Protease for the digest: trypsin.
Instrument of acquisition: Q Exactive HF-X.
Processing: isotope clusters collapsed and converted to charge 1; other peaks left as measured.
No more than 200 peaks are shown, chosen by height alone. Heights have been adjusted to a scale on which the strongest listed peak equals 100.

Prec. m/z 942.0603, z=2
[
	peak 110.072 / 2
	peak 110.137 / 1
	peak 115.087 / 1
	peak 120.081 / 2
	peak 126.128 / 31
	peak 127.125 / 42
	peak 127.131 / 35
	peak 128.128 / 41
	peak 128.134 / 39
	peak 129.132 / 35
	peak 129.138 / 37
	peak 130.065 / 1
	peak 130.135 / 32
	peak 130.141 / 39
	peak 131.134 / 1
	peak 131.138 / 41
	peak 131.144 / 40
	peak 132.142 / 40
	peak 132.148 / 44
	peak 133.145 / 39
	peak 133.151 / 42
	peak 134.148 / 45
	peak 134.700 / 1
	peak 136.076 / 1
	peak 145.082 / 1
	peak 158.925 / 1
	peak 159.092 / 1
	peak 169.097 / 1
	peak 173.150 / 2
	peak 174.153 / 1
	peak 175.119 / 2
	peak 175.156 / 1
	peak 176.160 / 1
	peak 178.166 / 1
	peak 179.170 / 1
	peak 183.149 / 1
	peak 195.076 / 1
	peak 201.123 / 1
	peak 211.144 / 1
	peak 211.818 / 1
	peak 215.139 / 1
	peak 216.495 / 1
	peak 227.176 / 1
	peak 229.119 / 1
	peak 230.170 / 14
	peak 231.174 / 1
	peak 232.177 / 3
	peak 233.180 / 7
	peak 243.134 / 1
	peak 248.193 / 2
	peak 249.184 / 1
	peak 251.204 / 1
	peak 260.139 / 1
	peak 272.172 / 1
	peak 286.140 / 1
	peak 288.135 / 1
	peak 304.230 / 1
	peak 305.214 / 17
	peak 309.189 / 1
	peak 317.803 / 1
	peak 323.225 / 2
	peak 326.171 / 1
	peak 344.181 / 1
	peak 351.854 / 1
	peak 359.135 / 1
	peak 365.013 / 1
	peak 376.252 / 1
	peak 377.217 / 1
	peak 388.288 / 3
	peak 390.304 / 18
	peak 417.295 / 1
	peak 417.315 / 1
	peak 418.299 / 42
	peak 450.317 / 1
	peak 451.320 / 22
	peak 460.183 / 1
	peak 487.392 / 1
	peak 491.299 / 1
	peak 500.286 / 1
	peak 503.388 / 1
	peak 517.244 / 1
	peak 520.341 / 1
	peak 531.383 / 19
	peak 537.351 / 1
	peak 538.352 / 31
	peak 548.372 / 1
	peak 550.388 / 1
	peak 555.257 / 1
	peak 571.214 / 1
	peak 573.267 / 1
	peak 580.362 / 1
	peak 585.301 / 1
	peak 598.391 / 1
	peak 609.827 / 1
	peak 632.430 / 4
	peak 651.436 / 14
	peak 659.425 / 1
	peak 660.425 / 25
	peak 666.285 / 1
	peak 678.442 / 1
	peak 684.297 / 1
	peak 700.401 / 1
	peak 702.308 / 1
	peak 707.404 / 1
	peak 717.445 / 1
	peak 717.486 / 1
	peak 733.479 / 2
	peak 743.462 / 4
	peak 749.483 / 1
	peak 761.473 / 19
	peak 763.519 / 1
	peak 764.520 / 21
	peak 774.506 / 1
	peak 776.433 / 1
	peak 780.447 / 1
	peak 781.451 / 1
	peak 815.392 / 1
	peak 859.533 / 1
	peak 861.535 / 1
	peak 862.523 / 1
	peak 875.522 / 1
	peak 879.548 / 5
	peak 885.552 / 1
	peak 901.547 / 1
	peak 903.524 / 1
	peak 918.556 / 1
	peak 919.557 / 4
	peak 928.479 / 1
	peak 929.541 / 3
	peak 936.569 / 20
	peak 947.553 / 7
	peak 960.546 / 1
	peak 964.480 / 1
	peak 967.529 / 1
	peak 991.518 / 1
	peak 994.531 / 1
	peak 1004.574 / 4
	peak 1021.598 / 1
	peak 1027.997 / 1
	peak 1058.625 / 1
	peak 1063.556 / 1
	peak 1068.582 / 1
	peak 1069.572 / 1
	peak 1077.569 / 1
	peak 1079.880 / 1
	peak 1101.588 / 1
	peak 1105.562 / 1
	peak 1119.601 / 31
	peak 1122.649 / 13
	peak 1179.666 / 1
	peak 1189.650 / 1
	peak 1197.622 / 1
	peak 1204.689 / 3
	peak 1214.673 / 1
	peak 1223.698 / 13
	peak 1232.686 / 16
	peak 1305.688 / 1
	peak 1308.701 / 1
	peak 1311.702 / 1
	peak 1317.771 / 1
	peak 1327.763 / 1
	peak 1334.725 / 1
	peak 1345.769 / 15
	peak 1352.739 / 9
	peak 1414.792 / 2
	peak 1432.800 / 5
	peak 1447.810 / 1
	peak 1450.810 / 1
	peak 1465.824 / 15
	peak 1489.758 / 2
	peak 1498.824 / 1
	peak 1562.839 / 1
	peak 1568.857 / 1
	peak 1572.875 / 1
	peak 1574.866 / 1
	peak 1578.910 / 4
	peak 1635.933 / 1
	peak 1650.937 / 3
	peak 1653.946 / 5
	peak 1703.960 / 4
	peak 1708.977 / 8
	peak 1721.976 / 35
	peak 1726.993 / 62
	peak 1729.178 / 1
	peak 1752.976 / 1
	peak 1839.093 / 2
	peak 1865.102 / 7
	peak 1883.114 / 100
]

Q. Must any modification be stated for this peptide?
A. Yes, the peptide bears a TMTpro tag on the N-terminus and a TMTpro tag on K11.

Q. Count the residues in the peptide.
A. Peptide length = 11 residues.

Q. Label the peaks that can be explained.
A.
- y1, 451.320
- y2, 538.352
- y3, 651.436
- y4, 764.520
- y5, 879.548
- y6, 936.569
- y7, 1122.649
- y8, 1223.698
- y9, 1352.739
- y10, 1465.824
- b1, 418.299
- b2, 531.383
- b3, 660.425
- b4, 761.473
- b5, 947.553
- b6, 1004.574
- b7, 1119.601
- b8, 1232.686
- b9, 1345.769
- b10, 1432.800
- y2-H2O, 520.341
- y5-H2O, 861.535
- y5-NH3, 862.523
- y6-H2O, 918.556
- y9-H2O, 1334.725
- y10-H2O, 1447.810
- b4-H2O, 743.462
- b5-H2O, 929.541
- b7-H2O, 1101.588
- b8-H2O, 1214.673
- b9-H2O, 1327.763
- b10-H2O, 1414.792
- a1, 390.304
- a2, 503.388
- a3, 632.430
- a4, 733.479
- a5, 919.557
- a8, 1204.689
- a9, 1317.771
- p, 1883.114
- int(LS), 201.123
- int(LE-CO), 215.139
- int(LL), 227.176
- int(DL), 229.119
- int(LE), 243.134
- int(TW-CO), 260.139
- int(GDL), 286.140
- int(TW), 288.135
- int(LET-H2O), 326.171
- int(LET), 344.181
- int(WGD), 359.135
- int(TWGD), 460.183
- immonium W, 159.092
- intact tag, 305.214
- reporter ion, 126.128
- reporter ion, 127.125
- reporter ion, 127.131
- reporter ion, 128.128
- reporter ion, 128.134
- reporter ion, 129.132
- reporter ion, 129.138
- reporter ion, 130.135
- reporter ion, 130.141
- reporter ion, 131.134
- reporter ion, 131.138
- reporter ion, 131.144
- reporter ion, 132.142
- reporter ion, 132.148
- reporter ion, 133.145
- reporter ion, 133.151
- reporter ion, 134.148

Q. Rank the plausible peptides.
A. [TMTpro]-ILETWGDLLSK[TMTpro] [near certain, 99%]

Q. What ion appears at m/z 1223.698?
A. That peak, m/z 1223.698, is y8: the last 8 residues (TWGDLLSK), charge 1+.

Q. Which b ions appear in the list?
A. b1, b2, b3, b4, b5, b6, b7, b8, b9 and b10.